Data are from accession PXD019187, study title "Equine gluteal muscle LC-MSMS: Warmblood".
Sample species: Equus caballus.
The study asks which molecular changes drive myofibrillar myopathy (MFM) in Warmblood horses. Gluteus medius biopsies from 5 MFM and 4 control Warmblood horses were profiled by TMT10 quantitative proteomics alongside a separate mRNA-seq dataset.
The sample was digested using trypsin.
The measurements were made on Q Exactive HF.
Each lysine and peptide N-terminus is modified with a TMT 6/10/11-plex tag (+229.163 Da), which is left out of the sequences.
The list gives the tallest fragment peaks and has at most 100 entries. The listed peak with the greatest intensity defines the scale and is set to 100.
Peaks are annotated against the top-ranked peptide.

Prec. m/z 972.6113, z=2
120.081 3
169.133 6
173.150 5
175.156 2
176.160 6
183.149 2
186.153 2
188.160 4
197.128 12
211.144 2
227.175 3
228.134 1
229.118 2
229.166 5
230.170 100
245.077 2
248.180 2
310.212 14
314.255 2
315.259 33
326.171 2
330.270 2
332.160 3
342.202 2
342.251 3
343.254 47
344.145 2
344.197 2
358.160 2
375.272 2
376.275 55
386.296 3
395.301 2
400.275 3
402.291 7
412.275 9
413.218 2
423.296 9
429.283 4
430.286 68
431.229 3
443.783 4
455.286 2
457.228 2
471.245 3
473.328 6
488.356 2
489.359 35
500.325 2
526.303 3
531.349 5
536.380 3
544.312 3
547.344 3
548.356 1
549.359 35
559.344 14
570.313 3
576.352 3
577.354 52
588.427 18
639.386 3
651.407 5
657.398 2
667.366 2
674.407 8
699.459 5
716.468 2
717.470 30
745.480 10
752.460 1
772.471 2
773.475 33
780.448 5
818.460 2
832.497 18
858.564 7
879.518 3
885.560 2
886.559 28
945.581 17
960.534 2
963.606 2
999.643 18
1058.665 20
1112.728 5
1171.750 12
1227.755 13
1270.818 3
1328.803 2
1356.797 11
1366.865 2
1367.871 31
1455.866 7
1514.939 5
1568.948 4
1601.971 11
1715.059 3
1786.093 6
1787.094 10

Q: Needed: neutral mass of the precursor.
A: It comes to 1943.208 Da, via (m/z − 1.00728) × 2.

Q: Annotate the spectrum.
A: {"immonium F": 120.08, "internal-PV-CO": 169.13, "internal-PV": 197.13, "internal-IL": 227.18, "internal-LD": 229.12, "cleaved tag": 230.17, "internal-DE": 245.08, "internal-PVI": 310.21, "a(1)": 315.26, "internal-SFP": 332.16, "internal-LLD": 342.20, "b(1)": 343.25, "internal-DEV": 344.15, "internal-FPV": 344.20, "internal-LDE": 358.16, "y(1)": 376.28, "a(2)": 402.29, "b(2)-H2O": 412.28, "internal-PVIL": 423.30, "b(2)": 430.29, "internal-SFPV": 431.23, "internal-ILLD": 455.29, "internal-LDEV": 457.23, "internal-LLDE": 471.25, "y(2)": 489.36, "internal-PVILL": 536.38, "a(3)": 549.36, "b(3)-H2O": 559.34, "b(3)": 577.35, "y(3)": 588.43, "internal-PVILLD": 651.41, "b(4)": 674.41, "y(4)-H2O": 699.46, "y(4)": 717.47, "a(5)": 745.48, "b(5)": 773.48, "y(5)": 832.50, "a(6)": 858.56, "b(6)": 886.56, "y(6)": 945.58, "parent-H2O++": 963.61, "b(7)": 999.64, "y(7)": 1058.67, "b(8)": 1112.73, "y(8)": 1171.75, "b(9)": 1227.76, "y(9)": 1270.82, "a(10)": 1328.80, "b(10)": 1356.80, "y(10)": 1367.87, "b(11)": 1455.87, "y(11)": 1514.94, "b(12)": 1568.95, "y(12)": 1601.97}

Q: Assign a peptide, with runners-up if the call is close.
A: ISFPVILLDEVLK
Probability correct: 99%

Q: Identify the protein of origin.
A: Calcium-transporting ATPase (ATP2A1, A0A5F5PZQ9), residues 972 to 984.

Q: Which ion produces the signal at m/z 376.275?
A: The peak at m/z 376.275 belongs to y(1), i.e. the last residue (K), charge 1+.

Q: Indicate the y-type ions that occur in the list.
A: y1, y2, y3, y4, y5, y6, y7, y8, y9, y10, y11 and y12.

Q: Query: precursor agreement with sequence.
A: Theoretical m/z 972.6129; mass error -1.7 ppm.